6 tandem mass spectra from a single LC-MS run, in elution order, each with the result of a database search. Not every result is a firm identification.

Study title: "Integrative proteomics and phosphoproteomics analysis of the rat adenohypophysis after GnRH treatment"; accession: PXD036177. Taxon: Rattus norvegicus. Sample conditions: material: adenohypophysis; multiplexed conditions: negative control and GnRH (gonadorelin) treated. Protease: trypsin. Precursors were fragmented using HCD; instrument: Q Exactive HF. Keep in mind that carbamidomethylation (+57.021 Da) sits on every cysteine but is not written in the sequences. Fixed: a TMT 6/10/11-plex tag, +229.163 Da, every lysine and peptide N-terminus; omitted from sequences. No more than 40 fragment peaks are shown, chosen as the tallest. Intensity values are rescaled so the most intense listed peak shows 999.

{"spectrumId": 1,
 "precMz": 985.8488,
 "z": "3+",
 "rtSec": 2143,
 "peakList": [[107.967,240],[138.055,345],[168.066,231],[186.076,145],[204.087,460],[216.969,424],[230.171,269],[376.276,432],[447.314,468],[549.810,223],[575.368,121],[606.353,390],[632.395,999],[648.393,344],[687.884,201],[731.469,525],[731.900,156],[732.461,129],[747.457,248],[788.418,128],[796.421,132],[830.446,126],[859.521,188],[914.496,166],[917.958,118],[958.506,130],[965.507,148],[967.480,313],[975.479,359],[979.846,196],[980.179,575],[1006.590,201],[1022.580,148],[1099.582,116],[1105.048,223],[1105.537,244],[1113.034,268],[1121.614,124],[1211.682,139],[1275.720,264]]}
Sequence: none found

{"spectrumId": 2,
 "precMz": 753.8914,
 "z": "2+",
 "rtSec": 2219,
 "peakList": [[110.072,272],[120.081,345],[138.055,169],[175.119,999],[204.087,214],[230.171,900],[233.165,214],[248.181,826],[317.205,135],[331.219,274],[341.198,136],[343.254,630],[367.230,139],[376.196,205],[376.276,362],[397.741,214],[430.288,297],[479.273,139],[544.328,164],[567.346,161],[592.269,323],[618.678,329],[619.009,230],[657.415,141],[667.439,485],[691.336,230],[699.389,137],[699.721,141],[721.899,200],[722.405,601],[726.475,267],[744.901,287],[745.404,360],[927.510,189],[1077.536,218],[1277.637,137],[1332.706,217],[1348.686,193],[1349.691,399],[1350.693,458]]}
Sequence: SLNILGCCQGR (confidence 70%)
Matched peaks:
175.12 → y1
230.17 → whole tag
317.21 → b1
430.29 → b2
544.33 → b3
657.42 → b4

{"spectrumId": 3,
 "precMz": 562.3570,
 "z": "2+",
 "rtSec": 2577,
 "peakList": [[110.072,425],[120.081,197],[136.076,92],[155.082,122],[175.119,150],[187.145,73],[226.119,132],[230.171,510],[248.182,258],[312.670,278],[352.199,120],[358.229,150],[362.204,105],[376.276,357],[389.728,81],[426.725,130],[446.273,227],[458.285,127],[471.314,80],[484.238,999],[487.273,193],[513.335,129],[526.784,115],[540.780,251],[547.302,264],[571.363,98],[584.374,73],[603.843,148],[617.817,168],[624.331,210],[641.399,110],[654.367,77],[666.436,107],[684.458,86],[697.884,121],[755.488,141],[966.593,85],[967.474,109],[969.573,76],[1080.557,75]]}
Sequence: IN(+0.98)LIAPPR (confidence 75%)
Matched peaks:
175.12 → y1
230.17 → whole tag
352.20 → y3-NH3
458.29 → b2
571.36 → b3
666.44 → y6
684.46 → b4
755.49 → b5

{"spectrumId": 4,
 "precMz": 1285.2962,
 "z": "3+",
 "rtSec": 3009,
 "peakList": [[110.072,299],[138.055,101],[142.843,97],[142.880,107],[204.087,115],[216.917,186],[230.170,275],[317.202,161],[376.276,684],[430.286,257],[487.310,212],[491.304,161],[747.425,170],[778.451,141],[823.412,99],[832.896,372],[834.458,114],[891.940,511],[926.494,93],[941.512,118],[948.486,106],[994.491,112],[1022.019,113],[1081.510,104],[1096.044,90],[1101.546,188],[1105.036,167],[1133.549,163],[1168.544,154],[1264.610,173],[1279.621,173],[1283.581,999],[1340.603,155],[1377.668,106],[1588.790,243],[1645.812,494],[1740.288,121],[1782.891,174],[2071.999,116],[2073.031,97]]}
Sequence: SLGPYSCSSN(+0.98)GPNLFFIHGPNLYCYSSIDK (confidence 98%)
Matched peaks:
110.07 → Imm-H
230.17 → whole tag
317.20 → b1
376.28 → y1
430.29 → b2
487.31 → b3
491.30 → y2
747.43 → b5
778.45 → y5
823.41 → y12(2+)
834.46 → b6
891.94 → y13(2+)
941.51 → y6
948.49 → y14(2+)
994.49 → b7
1022.02 → y15(2+)
1081.51 → b8
1101.55 → y7
1105.04 → b18(2+)
1133.55 → b19(2+)
1168.54 → b9
1264.61 → y8
1279.62 → precursor-NH3(3+)
1283.58 → b10
1340.60 → b11
1588.79 → y11
1645.81 → y12
2072.00 → b17

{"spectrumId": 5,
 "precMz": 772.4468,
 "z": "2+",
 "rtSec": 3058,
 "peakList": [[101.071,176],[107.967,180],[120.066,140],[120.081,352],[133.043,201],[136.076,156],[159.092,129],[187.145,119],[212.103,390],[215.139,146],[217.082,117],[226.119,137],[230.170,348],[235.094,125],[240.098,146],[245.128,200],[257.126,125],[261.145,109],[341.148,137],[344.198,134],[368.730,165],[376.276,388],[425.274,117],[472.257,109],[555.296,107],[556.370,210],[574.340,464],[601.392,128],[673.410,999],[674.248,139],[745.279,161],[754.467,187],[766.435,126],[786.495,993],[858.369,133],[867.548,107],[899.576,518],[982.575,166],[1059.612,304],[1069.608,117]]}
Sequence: IVNPTLDSLTLE (confidence 80%)
Matched peaks:
230.17 → whole tag
261.15 → y2
556.37 → b3
754.47 → b5
867.55 → b6
982.58 → b7
1069.61 → b8

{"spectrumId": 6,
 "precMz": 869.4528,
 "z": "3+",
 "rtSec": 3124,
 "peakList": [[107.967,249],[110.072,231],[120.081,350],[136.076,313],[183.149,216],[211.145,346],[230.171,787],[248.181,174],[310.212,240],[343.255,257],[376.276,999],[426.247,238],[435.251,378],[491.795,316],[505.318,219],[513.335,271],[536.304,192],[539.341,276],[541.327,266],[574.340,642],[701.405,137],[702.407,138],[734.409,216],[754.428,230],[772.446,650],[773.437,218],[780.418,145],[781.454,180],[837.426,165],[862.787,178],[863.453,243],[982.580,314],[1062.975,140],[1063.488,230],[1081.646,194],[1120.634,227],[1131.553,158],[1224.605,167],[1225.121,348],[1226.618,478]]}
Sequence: EAASILQELQVETYGSMEK, carrying a sodium ion in place of a proton (+21.982 Da) at an undetermined site (confidence 40%)
Matched peaks:
136.08 → Imm-Y
230.17 → whole tag
376.28 → y1
505.32 → y2
701.41 → b5
780.42 → y5
863.45 → precursor-H2O(3+)